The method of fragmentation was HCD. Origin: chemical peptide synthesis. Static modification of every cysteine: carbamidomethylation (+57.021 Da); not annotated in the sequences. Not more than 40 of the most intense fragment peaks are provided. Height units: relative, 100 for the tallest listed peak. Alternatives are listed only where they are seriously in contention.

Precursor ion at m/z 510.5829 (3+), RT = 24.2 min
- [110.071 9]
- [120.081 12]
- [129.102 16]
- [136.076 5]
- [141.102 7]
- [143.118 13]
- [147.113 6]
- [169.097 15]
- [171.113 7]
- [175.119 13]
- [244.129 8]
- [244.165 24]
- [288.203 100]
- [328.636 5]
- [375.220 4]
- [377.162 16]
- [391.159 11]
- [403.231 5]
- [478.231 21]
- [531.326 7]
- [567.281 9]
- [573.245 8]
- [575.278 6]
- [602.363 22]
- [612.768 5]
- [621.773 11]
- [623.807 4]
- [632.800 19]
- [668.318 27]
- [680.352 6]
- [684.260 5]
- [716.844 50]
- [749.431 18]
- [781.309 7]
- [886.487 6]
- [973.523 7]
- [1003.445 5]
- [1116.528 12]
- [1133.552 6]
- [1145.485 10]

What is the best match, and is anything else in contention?
* PPAMCSHFAKDLR [0.99]

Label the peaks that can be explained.
175.119 y1, 288.203 y2, 403.231 y3, 531.326 y4, 602.363 y5, 749.431 y6, 375.220 y6^2, 886.487 y7, 973.523 y8, 1133.552 y9, 567.281 y9^2, 632.800 y10^2, 668.318 y11^2, 716.844 y12^2, 478.231 y12^3, 781.309 b7, 391.159 b7^2, 621.773 b11^2, 1116.528 y9-17, 612.768 b11-18^2, 141.102 int(PA-28), 169.097 int(PA), 244.129 int(KD), 684.260 int(PAMCSH), 110.071 H immonium, 120.081 F immonium